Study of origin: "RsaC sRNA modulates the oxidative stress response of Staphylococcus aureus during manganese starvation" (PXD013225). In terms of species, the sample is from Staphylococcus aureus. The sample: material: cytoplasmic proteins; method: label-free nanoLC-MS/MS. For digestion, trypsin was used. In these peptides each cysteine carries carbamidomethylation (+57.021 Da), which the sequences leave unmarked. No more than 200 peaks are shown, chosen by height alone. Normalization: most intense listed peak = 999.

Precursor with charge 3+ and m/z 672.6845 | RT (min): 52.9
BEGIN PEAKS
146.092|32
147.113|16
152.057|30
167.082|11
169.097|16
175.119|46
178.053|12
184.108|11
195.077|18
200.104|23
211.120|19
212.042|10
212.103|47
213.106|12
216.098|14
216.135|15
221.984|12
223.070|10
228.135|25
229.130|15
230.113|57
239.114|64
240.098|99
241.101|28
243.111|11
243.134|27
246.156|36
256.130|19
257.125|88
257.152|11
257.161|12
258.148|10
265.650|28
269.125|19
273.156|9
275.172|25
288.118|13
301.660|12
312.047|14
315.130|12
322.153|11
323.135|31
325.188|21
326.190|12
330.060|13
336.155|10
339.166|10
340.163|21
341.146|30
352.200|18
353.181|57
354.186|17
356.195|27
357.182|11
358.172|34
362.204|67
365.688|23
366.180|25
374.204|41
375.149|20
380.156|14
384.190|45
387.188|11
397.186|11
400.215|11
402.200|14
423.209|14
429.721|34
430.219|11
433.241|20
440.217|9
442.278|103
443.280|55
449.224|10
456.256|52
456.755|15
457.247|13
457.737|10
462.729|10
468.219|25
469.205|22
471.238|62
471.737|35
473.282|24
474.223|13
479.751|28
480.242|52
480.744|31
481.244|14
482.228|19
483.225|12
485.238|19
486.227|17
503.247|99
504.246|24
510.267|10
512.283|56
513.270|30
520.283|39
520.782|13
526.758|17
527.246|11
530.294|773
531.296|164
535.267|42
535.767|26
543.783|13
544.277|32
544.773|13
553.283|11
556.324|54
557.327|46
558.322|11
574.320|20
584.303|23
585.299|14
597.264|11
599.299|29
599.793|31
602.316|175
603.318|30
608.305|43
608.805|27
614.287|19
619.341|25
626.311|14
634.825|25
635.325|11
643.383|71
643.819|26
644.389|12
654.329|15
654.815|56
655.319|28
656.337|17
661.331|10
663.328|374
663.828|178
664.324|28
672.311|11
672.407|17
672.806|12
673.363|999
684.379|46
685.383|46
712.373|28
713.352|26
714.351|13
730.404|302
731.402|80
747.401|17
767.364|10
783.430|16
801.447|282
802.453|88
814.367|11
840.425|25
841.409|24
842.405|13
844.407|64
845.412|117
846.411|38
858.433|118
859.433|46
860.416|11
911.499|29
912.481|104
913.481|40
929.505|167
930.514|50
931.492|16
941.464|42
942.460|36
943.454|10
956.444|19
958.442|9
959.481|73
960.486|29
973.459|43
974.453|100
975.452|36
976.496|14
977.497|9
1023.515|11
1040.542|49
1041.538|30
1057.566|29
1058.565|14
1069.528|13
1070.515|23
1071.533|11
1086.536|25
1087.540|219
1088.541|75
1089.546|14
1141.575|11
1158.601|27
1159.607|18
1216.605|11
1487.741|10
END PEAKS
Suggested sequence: KSSAEVQQTQQASIPASQK
How sure: confident
Modifications: none
Molecular formula: C83H142N26O32
Theoretical neutral mass: 2015.0283 Da
Precursor mass error: +1.6 ppm
Cleavages seen: 16 of 18
Order not fixed by the main ion series: K1-S2, S3-A4
Assigned peaks: 147.113 -> y1 | 275.172 -> y2 | 362.204 -> y3 | 433.241 -> y4 | 530.294 -> y5 | 265.650 -> y5²⁺ | 643.383 -> y6 | 730.404 -> y7 | 801.447 -> y8 | 929.505 -> y9 | 1057.566 -> y10 | 216.135 -> b2 | 374.204 -> b4 | 503.247 -> b5 | 602.316 -> b6 | 301.660 -> b6²⁺ | 365.688 -> b7²⁺ | 858.433 -> b8 | 429.721 -> b8²⁺ | 959.481 -> b9 | 480.242 -> b9²⁺ | 1087.540 -> b10 | 544.277 -> b10²⁺ | 608.305 -> b11²⁺ | 643.819 -> b12²⁺ | 257.161 -> y2-H2O | 258.148 -> y2-NH3 | 512.283 -> y5-H2O | 513.270 -> y5-NH3 | 783.430 -> y8-H2O | 911.499 -> y9-H2O | 912.481 -> y9-NH3 | 456.256 -> y9-H2O²⁺ | 1040.542 -> y10-NH3 | 520.283 -> y10-H2O²⁺ | 356.195 -> b4-H2O | 485.238 -> b5-H2O | 584.303 -> b6-H2O | 713.352 -> b7-NH3 | 840.425 -> b8-H2O | 841.409 -> b8-NH3 | 941.464 -> b9-H2O | 471.238 -> b9-H2O²⁺ | 1069.528 -> b10-H2O | 1070.515 -> b10-NH3 | 535.267 -> b10-H2O²⁺ | 599.299 -> b11-H2O²⁺ | 599.793 -> b11-NH3²⁺ | 574.320 -> a6 | 931.492 -> a9 | 169.097 -> int. PA | 200.104 -> int. QA | 212.103 -> int. QT-H2O | 216.098 -> int. SQ | 228.135 -> int. VQ | 229.130 -> int. QQ-CO | 230.113 -> int. QT | 256.130 -> int. PAS | 257.125 -> int. QQ | 288.118 -> int. SAE | 340.163 -> int. QQT-H2O | 358.172 -> int. QQT | 375.149 -> int. SSAE | 384.190 -> int. PASQ | 387.188 -> int. SAEV | 213.106 -> int. QT-H2O 13C | 430.219 -> b8²⁺ 13C | 456.755 -> y9-H2O²⁺ 13C | 471.737 -> b9-H2O²⁺ 13C | 480.744 -> b9²⁺ 13C | 481.244 -> b9²⁺ 13C2 | 504.246 -> b5 13C | 520.782 -> y10-H2O²⁺ 13C | 531.296 -> y5 13C | 535.767 -> b10-H2O²⁺ 13C | 544.773 -> b10²⁺ 13C | 603.318 -> b6 13C | 608.805 -> b11²⁺ 13C | 644.389 -> y6 13C | 714.351 -> b7-NH3 13C | 731.402 -> y7 13C | 802.453 -> y8 13C | 842.405 -> b8-NH3 13C | 859.433 -> b8 13C | 913.481 -> y9-NH3 13C | 930.514 -> y9 13C | 942.460 -> b9-H2O 13C | 960.486 -> b9 13C | 1041.538 -> y10-NH3 13C | 1058.565 -> y10 13C | 1088.541 -> b10 13C | 1089.546 -> b10 13C2